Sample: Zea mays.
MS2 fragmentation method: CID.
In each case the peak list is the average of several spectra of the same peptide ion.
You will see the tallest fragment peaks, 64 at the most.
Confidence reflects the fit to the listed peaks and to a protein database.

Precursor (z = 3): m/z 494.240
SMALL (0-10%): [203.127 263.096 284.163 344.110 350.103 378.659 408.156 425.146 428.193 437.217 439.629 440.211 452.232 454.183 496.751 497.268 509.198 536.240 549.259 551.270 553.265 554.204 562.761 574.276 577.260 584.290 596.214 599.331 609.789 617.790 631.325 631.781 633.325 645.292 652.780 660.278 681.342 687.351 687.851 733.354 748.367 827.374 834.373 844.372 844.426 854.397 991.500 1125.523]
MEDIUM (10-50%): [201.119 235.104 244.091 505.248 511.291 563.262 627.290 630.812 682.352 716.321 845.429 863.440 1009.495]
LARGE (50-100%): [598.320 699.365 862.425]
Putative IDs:
- DIGADFYTSNLHK: 99%
Modifications: none
Explained intensity: 51%
Residues the ladder does not order: D1-A4, N10-L11, H12-K13
Fragment annotation:
284.16	y2
511.29	y4
598.32	y5
699.37	y6
862.43	y7
1009.50	y8
505.25	y8^2+
562.76	y9^2+
617.79	y11-18^2+
454.18	b5-18
201.12	a2
235.10	int(DF-28)
244.09	int(GAD)
263.10	int(DF)
599.33	y5 isotope
863.44	y7 isotope